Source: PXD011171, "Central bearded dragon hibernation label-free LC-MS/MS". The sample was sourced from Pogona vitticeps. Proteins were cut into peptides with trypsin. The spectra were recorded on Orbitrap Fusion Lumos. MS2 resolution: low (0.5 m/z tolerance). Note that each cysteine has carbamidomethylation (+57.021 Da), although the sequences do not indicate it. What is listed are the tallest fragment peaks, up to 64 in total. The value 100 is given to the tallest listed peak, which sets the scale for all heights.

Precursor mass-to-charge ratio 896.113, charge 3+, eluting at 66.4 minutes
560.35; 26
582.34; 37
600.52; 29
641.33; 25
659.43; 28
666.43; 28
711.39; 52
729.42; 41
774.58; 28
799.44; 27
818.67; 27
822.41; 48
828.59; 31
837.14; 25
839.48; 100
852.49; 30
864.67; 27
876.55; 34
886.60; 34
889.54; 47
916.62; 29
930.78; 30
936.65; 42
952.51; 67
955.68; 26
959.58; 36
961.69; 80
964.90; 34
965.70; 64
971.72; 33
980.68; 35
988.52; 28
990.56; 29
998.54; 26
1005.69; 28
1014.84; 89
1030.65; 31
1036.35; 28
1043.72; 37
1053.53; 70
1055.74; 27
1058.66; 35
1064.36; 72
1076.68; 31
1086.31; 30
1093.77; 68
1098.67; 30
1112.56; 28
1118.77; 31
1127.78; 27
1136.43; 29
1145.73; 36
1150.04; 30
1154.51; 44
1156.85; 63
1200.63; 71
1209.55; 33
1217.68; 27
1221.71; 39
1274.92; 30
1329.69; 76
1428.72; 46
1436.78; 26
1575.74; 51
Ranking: {"ASSQWVVGPAKFVEFTIQETSCSK": "99%"}
Formula: C120H184N30O38S
Monoisotopic mass: 2685.3109 Da
Explained intensity: 38%
Cleavages seen: 14 of 23
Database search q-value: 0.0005
From protein: Fetuin-B (FETUB, A0A6J0V010)
Organism: Pogona vitticeps
Order not shown by the fragments: A1-W5, P9-A10, T20-K24
Explained peaks:
* 560.35 = b5
* 582.34 = y5
* 641.33 = b6-18
* 659.43 = b6
* 711.39 = y6
* 839.48 = y7
* 852.49 = y14^2
* 936.65 = y16^2
* 952.51 = y8
* 964.90 = y17^2
* 988.52 = b18^2
* 1005.69 = y18-18^2
* 1014.84 = y18^2
* 1053.53 = y9
* 1064.36 = y19^2
* 1200.63 = y10
* 1329.69 = y11
* 1428.72 = y12
* 1575.74 = y13